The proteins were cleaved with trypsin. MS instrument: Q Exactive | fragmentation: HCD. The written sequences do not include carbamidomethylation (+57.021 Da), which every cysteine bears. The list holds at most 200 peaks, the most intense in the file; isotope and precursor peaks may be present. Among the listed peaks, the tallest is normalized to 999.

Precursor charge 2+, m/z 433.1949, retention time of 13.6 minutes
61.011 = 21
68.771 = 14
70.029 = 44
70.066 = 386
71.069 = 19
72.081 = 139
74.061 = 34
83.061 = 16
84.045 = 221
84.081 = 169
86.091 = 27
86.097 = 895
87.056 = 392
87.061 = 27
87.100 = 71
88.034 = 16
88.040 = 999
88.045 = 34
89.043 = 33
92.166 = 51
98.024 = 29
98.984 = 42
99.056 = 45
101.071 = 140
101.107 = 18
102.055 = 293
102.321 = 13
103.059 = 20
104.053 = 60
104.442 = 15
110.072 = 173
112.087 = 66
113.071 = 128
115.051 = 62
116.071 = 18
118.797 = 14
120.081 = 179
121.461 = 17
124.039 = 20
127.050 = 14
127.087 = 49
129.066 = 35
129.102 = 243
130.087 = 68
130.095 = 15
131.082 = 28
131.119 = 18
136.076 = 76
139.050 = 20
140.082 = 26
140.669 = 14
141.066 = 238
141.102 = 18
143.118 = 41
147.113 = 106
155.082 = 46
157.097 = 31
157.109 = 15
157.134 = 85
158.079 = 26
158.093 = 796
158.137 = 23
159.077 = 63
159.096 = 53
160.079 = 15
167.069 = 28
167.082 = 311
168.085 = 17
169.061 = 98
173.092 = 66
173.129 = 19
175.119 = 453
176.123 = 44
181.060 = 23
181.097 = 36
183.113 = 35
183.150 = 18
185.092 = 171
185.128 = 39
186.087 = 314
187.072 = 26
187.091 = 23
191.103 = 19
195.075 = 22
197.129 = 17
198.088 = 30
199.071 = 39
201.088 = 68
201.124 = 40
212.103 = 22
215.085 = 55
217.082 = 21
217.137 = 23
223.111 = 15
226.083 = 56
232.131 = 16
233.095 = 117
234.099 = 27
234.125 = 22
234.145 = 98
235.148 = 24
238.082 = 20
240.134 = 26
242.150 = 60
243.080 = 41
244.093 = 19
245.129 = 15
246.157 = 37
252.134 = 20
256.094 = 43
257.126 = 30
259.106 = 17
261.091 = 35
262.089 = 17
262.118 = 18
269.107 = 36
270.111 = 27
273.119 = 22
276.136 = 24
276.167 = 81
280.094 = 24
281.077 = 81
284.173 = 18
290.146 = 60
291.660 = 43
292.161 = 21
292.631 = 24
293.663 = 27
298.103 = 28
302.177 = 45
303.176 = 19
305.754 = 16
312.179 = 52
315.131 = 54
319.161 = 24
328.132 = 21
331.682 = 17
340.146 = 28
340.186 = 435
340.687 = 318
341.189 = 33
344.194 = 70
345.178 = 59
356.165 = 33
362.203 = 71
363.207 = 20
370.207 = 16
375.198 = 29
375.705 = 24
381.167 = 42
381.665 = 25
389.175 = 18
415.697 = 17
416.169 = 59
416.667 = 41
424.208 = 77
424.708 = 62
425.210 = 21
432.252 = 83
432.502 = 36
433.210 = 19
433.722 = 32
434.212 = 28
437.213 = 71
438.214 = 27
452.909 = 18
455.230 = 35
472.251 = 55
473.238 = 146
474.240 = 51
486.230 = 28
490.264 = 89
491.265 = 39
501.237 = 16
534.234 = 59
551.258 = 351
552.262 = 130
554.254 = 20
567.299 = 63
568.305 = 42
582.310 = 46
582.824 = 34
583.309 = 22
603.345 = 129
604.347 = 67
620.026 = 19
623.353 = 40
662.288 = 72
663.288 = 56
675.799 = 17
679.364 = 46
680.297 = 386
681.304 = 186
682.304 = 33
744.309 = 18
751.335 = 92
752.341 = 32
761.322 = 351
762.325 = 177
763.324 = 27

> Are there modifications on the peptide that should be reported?
Negative.

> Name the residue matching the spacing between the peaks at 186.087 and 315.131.
The gap amounts to 129.044; the matching residue is glutamate (E) at residue mass 129.043.

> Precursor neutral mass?
Neutral mass: 864.375 Da; formula: (m/z − 1.00728) × 2.

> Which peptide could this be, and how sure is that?
NAENFDR, 0.99

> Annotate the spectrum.
175.119 (y(1)) | 290.146 (y(2)) | 437.213 (y(3)) | 551.258 (y(4)) | 680.297 (y(5)) | 751.335 (y(6)) | 186.087 (b(2)) | 315.131 (b(3)) | 157.109 (y(1)-H2O) | 273.119 (y(2)-NH3) | 534.234 (y(4)-NH3) | 662.288 (y(5)-H2O) | 169.061 (b(2)-NH3) | 298.103 (b(3)-NH3) | 87.056 (a(1)) | 158.093 (a(2)) | 84.045 (immonium E-H2O) | 88.040 (immonium D) | 102.055 (immonium E) | 112.087 (immonium R-NH3) | 120.081 (immonium F) | 89.043 (immonium D iso1) | 103.059 (immonium E iso1) | 159.096 (a(2) iso1) | 176.123 (y(1) iso1) | 187.091 (b(2) iso1) | 438.214 (y(3) iso1) | 552.262 (y(4) iso1) | 663.288 (y(5)-H2O iso1) | 681.304 (y(5) iso1) | 682.304 (y(5) iso2) | 752.341 (y(6) iso1)

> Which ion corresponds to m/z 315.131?
m/z 315.131 is labelled b(3), which refers to the first 3 residues (NAE), charge 1+.

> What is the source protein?
Isoform Beta-II of Protein kinase C beta type (Prkcb, P68404-2), residues 625 to 631.